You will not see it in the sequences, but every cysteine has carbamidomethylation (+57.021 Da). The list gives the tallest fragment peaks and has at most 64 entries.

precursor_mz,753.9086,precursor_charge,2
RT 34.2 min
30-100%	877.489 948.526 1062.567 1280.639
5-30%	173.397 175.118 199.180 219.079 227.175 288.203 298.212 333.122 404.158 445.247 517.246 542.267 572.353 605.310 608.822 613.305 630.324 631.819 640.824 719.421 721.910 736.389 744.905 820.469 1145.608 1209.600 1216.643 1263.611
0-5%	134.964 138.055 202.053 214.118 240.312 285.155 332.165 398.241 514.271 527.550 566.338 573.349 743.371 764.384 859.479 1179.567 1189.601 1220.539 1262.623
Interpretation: IIAM(ox)NAGTFGNIIR [very strong, 99%]
Modifications: oxidation on M4 | Elemental formula: C66H111N19O19S | Calculated mass: 1505.8024 Da | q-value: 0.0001 | Protein match: (S)-3-amino-2-methylpropionate transaminase (davT1, A0A0D8FYL7) | Position in protein: 378-391
Fragment assignments: 175.118 y1, 288.203 y2, 572.353 y5, 719.421 y6, 820.469 y7, 877.489 y8, 948.526 y9, 1062.567 y10, 1209.600 y11, 605.310 y11^2, 1280.639 y12, 640.824 y12^2, 227.175 b2, 298.212 b3, 445.247 b4, 630.324 b6, 859.479 y8-H2O, 1145.608 y11-CH4SO, 1216.643 y12-CH4SO, 1262.623 y12-H2O, 1263.611 y12-NH3, 608.822 y12-CH4SO^2, 631.819 y12-H2O^2, 542.267 b5-NH3, 613.305 b6-NH3, 199.180 a2, 721.910 p-CH4SO^2, 744.905 p-H2O^2, 219.079 internal-AM(ox), 285.155 internal-GNI, 332.165 internal-IAM(ox), 333.122 internal-AM(ox)N, 398.241 internal-GNII, 404.158 internal-AM(ox)NA

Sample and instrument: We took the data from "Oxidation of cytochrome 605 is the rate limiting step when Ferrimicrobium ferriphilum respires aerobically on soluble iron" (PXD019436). The sample analysed here came from Ferrimicrobium acidiphilum DSM 19497. Protease for the digest: trypsin. Mass spectrometer Orbitrap Fusion, fragmentation HCD.